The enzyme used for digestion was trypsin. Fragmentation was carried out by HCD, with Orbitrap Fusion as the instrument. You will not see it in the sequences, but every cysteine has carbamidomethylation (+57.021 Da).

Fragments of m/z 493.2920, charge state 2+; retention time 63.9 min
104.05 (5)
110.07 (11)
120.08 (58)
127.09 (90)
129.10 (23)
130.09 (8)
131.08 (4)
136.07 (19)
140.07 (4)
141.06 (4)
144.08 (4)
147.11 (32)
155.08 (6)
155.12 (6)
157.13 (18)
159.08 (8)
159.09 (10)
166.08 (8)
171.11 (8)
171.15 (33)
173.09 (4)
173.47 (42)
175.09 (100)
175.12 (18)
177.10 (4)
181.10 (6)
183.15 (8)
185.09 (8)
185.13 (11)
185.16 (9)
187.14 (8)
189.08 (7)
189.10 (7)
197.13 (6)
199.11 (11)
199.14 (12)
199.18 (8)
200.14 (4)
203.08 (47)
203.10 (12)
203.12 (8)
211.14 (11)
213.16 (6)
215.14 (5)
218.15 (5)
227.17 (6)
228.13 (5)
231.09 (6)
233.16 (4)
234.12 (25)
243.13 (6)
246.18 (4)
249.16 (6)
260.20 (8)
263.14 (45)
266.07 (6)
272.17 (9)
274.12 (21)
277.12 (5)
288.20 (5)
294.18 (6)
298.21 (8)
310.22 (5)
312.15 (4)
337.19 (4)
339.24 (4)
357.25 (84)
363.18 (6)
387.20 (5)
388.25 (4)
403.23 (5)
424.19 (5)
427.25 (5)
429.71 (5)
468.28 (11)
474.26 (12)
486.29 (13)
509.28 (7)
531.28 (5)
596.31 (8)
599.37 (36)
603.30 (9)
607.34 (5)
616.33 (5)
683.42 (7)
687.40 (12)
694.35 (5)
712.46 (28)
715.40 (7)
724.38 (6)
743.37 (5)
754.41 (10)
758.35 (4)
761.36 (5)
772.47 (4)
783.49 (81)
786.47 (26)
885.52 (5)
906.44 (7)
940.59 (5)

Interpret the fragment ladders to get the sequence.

The precursor appears at m/z 493.2920 with charge 2+; its neutral mass is 984.569 Da.

Reading the y ions from the C-terminus, with water plus a proton (19.018) as the start:
y1 147.11: +128.09 = K
y2 260.20: +113.09 = L/I
y3 357.25: +97.05 = P
y4 486.29: +129.04 = E
y5 599.37: +113.08 = L/I
y6 712.46: +113.09 = L/I
y7 783.49: +71.03 = A
From the last y ion to the whole peptide (MH+): 202.09 = maybe A + M, or T + T; order not shown

Reading from the N-terminal end, the b series starts at a proton (1.007):
b2 203.08: +202.07 = maybe A + M, or D + S; order not shown
b3 274.12: +71.04 = A
b4 387.20: +113.08 = L/I

These singly charged ions give only part of the sequence: (202.07 Da)ALLEPLK. I and L are not distinguished.

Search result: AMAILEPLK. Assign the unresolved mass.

AM weighs 202.078, for the gap of 202.07.
Peptide mass: 984.568 Da (calculated).

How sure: near certain, 99%
Peak identities: {"y1": 147.11, "y2": 260.20, "y3": 357.25, "y4": 486.29, "y5": 599.37, "y6": 712.46, "y7": 783.49, "b2": 203.08, "b3": 274.12, "b4": 387.20, "y1-H2O": 129.10, "y1-NH3": 130.09, "y3-H2O": 339.24, "y4-H2O": 468.28, "a2": 175.09, "int. AIL": 298.21, "int. AILE": 427.25, "Imm-M": 104.05}